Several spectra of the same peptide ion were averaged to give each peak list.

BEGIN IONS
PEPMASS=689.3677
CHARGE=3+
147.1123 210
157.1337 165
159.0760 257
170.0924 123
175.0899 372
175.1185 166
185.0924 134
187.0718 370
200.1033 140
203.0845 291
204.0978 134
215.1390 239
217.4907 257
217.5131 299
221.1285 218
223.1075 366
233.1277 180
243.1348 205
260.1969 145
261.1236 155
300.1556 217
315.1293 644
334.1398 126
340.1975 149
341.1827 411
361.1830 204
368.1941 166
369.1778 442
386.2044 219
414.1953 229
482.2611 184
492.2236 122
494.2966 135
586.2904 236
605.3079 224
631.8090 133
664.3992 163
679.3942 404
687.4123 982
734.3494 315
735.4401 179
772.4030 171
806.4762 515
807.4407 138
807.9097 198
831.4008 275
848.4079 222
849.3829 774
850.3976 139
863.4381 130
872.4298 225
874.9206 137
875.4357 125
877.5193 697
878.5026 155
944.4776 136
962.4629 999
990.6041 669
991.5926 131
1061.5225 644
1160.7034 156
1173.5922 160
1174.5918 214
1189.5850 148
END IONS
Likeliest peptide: MTGGGMRQSGILAAAGLYALK
How sure: 80%
Not ruled out: MTGGGMRQSGILAAAGIYALK, 10%
Fragment matches (best match):
ion	m/z
y1	147.1123
int(AAG)	200.1033
y2	260.1969
int(QSGI)	386.2044
y4	494.2966
b12-H2O^2	586.2904
y6	664.3992
y14-H2O^2	679.3942
y7	735.4401
y8	806.4762
y9	877.5193
y10	990.6041
y10+i	991.5926
y12	1160.7034
b12	1189.5850

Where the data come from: Sample organism: Escherichia coli. The peptide ions were fragmented by HCD.